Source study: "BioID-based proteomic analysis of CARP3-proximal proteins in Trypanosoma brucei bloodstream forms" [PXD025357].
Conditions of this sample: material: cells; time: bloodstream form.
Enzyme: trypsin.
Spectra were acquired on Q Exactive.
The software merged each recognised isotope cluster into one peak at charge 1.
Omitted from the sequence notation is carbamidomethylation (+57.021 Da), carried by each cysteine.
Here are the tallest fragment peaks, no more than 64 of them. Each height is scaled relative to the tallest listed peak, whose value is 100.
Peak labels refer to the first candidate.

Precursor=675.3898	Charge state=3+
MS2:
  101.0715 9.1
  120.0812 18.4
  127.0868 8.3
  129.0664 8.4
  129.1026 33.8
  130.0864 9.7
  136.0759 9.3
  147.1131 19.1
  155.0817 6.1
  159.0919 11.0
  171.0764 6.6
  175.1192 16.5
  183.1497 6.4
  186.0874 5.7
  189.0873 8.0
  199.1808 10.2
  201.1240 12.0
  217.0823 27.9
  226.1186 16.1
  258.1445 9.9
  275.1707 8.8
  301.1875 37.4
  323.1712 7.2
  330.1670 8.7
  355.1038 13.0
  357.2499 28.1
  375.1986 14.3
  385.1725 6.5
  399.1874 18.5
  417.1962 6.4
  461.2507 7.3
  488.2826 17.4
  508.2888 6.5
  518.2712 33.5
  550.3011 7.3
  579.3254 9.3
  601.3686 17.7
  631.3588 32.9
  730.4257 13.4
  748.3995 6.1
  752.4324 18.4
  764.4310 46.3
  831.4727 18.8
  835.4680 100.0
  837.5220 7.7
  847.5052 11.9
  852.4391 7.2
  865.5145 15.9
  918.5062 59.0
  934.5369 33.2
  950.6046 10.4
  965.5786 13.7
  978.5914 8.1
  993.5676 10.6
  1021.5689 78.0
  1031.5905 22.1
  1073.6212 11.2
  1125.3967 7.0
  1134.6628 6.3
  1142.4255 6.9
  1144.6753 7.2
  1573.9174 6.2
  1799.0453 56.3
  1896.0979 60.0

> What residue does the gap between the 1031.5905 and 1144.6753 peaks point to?
The distance between the peaks is 113.0848, which fits the residue mass of leucine or isoleucine (L/I), 113.0841.

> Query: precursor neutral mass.
Subtract 1.00728 from the m/z and multiply the result by 3: 2023.148 Da.

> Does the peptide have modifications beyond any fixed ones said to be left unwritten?
The answer is no.

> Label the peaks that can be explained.
y1+ +K at 147.1131; y2+ +Q at 275.1707; y3+ +W at 461.2507; y4+ +G at 518.2712; y5+ +I at 631.3588; y6+ +V at 730.4257; y7+ +T at 831.4727; y8+ +S at 918.5062; y9+ +I at 1031.5905; y10+ +I at 1144.6753; y16+ at 1799.0453; y17+ +P at 1896.0979; b2+ +AG at 129.0664; b3+ +P at 226.1186; b4+ +P at 323.1712; b6+ +QV at 550.3011; b10+ at 993.5676; y1-H2O+ at 129.1026; y1-NH3+ at 130.0864; y2-NH3+ at 258.1445; b10-H2O++ at 488.2826; a2+ at 101.0715; a10+ at 965.5786; Imm-W at 159.0919

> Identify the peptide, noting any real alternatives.
AGPPQVTTKIISTVIGWQK, 99%